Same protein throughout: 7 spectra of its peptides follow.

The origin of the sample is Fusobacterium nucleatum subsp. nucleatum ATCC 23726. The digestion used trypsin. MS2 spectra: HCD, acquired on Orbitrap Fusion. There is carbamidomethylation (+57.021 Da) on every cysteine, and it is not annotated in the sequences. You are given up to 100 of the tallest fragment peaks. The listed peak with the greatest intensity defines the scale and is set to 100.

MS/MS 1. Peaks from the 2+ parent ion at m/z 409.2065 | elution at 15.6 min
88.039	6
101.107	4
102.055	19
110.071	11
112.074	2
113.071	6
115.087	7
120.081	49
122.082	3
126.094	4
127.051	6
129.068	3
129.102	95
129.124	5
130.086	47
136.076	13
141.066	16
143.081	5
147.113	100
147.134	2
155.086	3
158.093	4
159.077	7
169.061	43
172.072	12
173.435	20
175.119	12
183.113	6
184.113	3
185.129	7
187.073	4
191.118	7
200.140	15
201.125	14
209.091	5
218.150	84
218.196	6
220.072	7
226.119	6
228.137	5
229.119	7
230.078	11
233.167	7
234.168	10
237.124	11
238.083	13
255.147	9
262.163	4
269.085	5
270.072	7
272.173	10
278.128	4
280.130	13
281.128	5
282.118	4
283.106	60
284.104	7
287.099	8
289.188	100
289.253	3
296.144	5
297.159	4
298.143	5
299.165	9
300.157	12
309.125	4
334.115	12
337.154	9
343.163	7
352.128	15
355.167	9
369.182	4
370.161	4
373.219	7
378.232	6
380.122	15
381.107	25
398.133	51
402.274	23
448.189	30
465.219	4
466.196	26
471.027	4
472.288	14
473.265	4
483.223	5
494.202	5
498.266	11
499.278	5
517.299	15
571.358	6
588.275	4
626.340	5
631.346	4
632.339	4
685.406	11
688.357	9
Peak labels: 147.113 y1 | 218.150 y2 | 289.188 y3 | 402.274 y4 | 517.299 y5 | 631.346 y6 | 688.357 y7 | 187.073 b2 | 129.102 y1-H2O | 130.086 y1-NH3 | 200.140 y2-H2O | 201.125 y2-NH3 | 499.278 y5-H2O | 169.061 b2-H2O | 283.106 b3-H2O | 398.133 b4-H2O | 102.055 a1 | 159.077 a2 | 115.087 internal AA-CO | 143.081 internal AA | 172.072 internal GN | 185.129 internal IA | 229.119 internal DI | 230.078 internal ND | 287.099 internal GND | 300.157 internal DIA | 343.163 internal NDI | 88.039 imm. D | 101.107 imm. K
Assignment: EGNDIAAK
Estimated confidence: high

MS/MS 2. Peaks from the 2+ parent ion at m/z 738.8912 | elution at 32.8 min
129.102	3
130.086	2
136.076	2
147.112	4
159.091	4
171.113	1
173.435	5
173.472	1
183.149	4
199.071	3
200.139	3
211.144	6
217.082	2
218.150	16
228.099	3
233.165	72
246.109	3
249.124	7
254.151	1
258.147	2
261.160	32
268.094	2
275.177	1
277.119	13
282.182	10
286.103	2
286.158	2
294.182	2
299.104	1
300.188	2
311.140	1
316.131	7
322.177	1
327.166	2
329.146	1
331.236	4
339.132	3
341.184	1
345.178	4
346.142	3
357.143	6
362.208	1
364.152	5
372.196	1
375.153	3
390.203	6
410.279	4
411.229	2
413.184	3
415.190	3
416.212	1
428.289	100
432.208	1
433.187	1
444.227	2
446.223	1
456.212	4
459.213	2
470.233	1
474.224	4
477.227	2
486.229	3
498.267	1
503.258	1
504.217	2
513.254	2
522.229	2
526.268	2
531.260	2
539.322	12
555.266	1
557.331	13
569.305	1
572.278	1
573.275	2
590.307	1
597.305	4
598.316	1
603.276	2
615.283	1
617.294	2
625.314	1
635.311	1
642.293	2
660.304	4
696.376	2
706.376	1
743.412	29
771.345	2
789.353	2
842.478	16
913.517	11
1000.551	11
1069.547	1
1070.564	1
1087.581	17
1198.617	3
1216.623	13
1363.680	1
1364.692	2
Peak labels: 147.112 y1 | 218.150 y2 | 331.236 y3 | 428.289 y4 | 557.331 y5 | 743.412 y6 | 842.478 y7 | 913.517 y8 | 1000.551 y9 | 1087.581 y10 | 1216.623 y11 | 1363.680 y12 | 261.160 b2 | 390.203 b3 | 635.311 b6 | 129.102 y1-H2O | 130.086 y1-NH3 | 200.139 y2-H2O | 410.279 y4-H2O | 539.322 y5-H2O | 1070.564 y10-NH3 | 1198.617 y11-H2O | 372.196 b3-H2O | 617.294 b6-H2O | 233.165 a2 | 362.208 a3 | 171.113 internal AV | 183.149 internal PL-CO | 199.071 internal ES-H2O | 211.144 internal PL | 217.082 internal ES | 228.099 internal SSA-H2O | 246.109 internal SSA | 249.124 internal FE-CO | 258.147 internal SAV | 277.119 internal FE | 282.182 internal PLA | 286.158 internal VW | 316.131 internal WE | 345.178 internal SSAV | 346.142 internal FES-H2O | 364.152 internal FES | 375.153 internal ESSA | 413.184 internal WEP | 444.227 internal SAVW | 526.268 internal WEPL | 159.091 imm. W | 1364.692 y12 M+1
Assignment: LFESSAVWEPLAK
Estimated confidence: high

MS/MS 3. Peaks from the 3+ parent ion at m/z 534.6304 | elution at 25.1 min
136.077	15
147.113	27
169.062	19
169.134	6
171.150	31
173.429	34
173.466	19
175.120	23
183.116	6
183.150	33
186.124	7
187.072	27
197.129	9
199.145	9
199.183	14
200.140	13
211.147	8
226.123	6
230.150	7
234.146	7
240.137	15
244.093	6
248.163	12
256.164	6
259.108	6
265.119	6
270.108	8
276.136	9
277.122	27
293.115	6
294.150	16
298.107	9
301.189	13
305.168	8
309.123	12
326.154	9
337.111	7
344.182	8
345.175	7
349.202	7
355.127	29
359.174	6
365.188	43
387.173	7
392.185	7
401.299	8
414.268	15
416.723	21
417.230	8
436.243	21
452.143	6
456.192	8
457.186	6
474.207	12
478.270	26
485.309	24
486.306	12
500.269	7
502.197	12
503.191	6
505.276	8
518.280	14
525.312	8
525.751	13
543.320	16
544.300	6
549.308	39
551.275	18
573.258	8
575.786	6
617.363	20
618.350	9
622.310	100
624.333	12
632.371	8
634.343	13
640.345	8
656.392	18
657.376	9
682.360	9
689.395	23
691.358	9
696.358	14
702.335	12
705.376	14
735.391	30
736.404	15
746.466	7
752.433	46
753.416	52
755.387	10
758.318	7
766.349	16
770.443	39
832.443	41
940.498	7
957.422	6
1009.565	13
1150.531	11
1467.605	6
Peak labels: 147.113 y1 | 248.163 y2 | 349.202 y3 | 436.243 y4 | 551.275 y5 | 276.136 y5^2 | 622.310 y6 | 735.391 y7 | 832.443 y8 | 416.723 y8^2 | 200.140 b2 | 414.268 b4 | 543.320 b5 | 656.392 b6 | 770.443 b7 | 230.150 y2-H2O | 183.116 b2-NH3 | 525.312 b5-H2O | 752.433 b7-H2O | 753.416 b7-NH3 | 344.182 internal ITE
Assignment: AKITELNPIADSTTK
Estimated confidence: high

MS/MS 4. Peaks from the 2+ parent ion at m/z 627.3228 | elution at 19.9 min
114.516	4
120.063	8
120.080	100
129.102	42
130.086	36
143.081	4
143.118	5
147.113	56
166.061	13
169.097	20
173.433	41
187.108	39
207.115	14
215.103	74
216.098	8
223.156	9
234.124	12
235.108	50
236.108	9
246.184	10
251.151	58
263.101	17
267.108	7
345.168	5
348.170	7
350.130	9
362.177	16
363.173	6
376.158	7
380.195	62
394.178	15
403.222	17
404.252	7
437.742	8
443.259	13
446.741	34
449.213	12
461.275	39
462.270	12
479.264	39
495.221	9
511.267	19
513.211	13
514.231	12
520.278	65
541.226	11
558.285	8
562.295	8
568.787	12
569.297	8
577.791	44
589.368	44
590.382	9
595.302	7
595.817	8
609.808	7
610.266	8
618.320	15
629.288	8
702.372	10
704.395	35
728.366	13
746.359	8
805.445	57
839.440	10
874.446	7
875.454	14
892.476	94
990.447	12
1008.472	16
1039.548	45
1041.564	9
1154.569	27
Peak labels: 147.113 y1 | 246.184 y2 | 404.252 y4 | 461.275 y5 | 589.368 y6 | 704.395 y7 | 805.445 y8 | 403.222 y8^2 | 892.476 y9 | 446.741 y9^2 | 1039.548 y10 | 520.278 y10^2 | 1154.569 y11 | 577.791 y11^2 | 215.103 b2 | 362.177 b3 | 1008.472 b10 | 129.102 y1-H2O | 130.086 y1-NH3 | 443.259 y5-H2O | 875.454 y9-NH3 | 437.742 y9-H2O^2 | 511.267 y10-H2O^2 | 568.787 y11-H2O^2 | 990.447 b10-H2O | 187.108 a2 | 618.320 precursor-H2O^2 | 207.115 internal FS-CO | 216.098 internal GGT | 235.108 internal FS | 263.101 internal DF | 120.080 imm. F
Assignment: VDFSTDKGGTVK
Estimated confidence: high

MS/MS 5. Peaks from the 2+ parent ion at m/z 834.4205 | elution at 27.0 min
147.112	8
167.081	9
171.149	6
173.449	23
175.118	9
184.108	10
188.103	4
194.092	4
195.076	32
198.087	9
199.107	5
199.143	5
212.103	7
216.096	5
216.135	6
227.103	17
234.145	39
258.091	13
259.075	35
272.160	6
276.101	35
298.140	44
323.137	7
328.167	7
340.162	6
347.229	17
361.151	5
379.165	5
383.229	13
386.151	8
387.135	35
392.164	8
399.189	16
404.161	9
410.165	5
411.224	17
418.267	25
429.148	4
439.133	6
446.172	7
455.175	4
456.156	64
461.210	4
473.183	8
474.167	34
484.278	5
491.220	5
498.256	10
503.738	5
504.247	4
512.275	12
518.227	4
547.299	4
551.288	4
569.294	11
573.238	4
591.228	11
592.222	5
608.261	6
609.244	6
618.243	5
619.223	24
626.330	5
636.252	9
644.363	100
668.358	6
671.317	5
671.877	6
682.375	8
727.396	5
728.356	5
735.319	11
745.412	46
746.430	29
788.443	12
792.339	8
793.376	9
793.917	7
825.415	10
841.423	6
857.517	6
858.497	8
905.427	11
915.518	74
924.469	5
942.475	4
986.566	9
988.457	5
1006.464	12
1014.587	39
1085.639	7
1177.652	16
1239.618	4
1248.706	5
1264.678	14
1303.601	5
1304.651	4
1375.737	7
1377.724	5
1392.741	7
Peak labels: 147.112 y1 | 234.145 y2 | 347.229 y3 | 418.267 y4 | 644.363 y6 | 745.412 y7 | 858.497 y8 | 915.518 y9 | 1014.587 y10 | 1177.652 y11 | 1264.678 y12 | 1392.741 y13 | 276.101 b2 | 404.161 b3 | 216.135 y2-H2O | 727.396 y7-H2O | 212.103 b2-CH4SO | 258.091 b2-H2O | 259.075 b2-NH3 | 340.162 b3-CH4SO | 386.151 b3-H2O | 387.135 b3-NH3 | 473.183 b4-H2O | 474.167 b4-NH3 | 636.252 b5-H2O | 735.319 b6-H2O | 792.339 b7-H2O | 905.427 b8-H2O | 1006.464 b9-H2O | 1303.601 b12-H2O | 825.415 precursor-H2O^2 | 199.107 internal TP | 227.103 internal PE | 272.160 internal GIT | 298.140 internal PEA | 361.151 internal QSY-H2O | 379.165 internal QSY | 399.189 internal TPEA | 411.224 internal PEAI | 498.256 internal PEAIS
Assignment: QM(ox)QSYVGITPEAISK
Estimated confidence: high

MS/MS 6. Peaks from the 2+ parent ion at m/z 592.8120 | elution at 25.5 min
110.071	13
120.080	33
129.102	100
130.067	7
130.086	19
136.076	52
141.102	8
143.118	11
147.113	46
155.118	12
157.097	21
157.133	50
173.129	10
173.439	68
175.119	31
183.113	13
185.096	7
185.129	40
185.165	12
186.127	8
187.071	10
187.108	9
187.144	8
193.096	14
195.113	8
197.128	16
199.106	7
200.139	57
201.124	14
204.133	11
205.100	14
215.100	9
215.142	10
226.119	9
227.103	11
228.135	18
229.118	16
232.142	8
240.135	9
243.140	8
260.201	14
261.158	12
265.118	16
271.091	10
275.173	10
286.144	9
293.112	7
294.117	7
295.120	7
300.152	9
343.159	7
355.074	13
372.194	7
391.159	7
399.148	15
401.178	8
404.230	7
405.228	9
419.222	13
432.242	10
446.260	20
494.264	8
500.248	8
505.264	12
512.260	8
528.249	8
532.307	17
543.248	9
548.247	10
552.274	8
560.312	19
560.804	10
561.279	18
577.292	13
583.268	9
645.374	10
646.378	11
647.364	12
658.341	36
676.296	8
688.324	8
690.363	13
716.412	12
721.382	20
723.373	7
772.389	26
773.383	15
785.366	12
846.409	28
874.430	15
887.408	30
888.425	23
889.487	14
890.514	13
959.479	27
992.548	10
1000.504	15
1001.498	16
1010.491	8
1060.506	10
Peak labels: 147.113 y1 | 260.201 y2 | 446.260 y4 | 561.279 y5 | 658.341 y6 | 772.389 y7 | 887.408 y8 | 1000.504 y9 | 185.129 b2 | 129.102 y1-H2O | 130.086 y1-NH3 | 157.133 a2
Assignment: LALDNPDGEIK
Estimated confidence: high

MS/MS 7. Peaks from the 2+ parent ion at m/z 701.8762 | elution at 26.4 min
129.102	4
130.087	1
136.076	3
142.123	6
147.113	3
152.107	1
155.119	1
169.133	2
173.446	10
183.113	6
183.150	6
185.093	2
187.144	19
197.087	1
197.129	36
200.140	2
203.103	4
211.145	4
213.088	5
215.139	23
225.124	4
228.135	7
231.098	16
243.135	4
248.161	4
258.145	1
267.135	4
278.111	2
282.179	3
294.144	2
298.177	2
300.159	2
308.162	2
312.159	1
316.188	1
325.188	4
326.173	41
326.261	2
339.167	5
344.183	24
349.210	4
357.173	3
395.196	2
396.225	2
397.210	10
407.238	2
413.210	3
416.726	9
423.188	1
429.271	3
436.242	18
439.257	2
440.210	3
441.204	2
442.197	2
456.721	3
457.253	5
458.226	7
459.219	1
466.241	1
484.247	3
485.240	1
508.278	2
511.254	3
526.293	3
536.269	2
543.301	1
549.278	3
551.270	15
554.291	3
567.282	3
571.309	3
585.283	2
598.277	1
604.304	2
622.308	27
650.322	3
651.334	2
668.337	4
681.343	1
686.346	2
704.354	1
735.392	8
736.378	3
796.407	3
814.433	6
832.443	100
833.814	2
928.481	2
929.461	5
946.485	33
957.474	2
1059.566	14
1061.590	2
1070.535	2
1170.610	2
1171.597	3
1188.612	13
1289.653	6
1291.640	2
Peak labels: 147.113 y1 | 248.161 y2 | 349.210 y3 | 436.242 y4 | 551.270 y5 | 622.308 y6 | 735.392 y7 | 832.443 y8 | 416.726 y8^2 | 946.485 y9 | 1059.566 y10 | 1188.612 y11 | 1289.653 y12 | 215.139 b2 | 344.183 b3 | 571.309 b5 | 129.102 y1-H2O | 130.087 y1-NH3 | 604.304 y6-H2O | 814.433 y8-H2O | 928.481 y9-H2O | 929.461 y9-NH3 | 1170.610 y11-H2O | 1171.597 y11-NH3 | 197.129 b2-H2O | 326.173 b3-H2O | 439.257 b4-H2O | 554.291 b5-NH3 | 651.334 b6-NH3 | 187.144 a2 | 316.188 a3 | 183.150 internal PI-CO | 185.093 internal TT-H2O | 200.140 internal LN-CO | 203.103 internal TT | 211.145 internal PI | 213.088 internal TE-H2O | 225.124 internal EL-H2O | 228.135 internal LN | 231.098 internal TE | 243.135 internal EL | 282.179 internal PIA | 325.188 internal LNP | 396.225 internal NPIA | 397.210 internal PIAD | 458.226 internal TELN
Assignment: ITELNPIADSTTK
Estimated confidence: high

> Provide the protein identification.
Efflux transporter, RND family, MFP subunit (HMPREF0397_1743, D5REV8).

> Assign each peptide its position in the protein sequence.
LFESSAVWEPLAK (59-71), VDFSTDKGGTVK (72-83), EGNDIAAK (197-204), QMQSYVGITPEAISK (215-229), AKITELNPIADSTTK (249-263), ITELNPIADSTTK (251-263), LALDNPDGEIK (269-279).

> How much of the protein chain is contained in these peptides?
74 out of 370 residues (20%).